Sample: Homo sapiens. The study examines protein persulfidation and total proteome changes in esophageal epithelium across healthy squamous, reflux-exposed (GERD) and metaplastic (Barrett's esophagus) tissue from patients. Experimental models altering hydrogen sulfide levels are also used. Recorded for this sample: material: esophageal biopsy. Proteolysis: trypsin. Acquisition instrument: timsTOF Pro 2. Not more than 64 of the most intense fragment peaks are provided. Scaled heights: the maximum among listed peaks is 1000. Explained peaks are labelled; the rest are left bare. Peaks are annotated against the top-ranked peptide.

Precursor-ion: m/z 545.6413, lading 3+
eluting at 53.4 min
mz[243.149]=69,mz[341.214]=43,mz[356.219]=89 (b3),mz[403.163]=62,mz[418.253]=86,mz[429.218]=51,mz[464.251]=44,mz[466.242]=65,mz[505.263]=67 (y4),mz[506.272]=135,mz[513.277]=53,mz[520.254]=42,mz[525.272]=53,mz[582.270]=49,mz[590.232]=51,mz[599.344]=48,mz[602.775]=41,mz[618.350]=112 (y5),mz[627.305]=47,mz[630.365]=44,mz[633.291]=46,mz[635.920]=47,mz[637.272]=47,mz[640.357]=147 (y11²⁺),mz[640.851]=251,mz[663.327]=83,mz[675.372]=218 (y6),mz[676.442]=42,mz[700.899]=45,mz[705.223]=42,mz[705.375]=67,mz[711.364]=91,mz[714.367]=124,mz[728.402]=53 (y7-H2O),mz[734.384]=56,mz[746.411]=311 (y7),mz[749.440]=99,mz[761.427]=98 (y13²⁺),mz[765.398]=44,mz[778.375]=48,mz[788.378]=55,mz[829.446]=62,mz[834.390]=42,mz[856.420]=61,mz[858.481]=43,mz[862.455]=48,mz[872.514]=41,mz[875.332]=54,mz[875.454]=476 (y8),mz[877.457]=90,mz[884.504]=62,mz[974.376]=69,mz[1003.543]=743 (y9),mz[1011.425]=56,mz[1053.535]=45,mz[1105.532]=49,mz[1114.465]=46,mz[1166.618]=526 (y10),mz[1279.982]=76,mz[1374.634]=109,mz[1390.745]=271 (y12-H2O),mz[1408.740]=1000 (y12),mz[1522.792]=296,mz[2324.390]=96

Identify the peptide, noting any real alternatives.
LIELYKEAGISKDR
ID confidence: very high
Other contenders: none in contention

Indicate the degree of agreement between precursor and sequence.
The calculated m/z is 545.6419, so the error is -1.1 ppm.

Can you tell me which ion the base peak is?
mz=1408.740; ion=y12; description=the last 12 residues (ELYKEAGISKDR), charge 1+

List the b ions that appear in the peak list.
b3.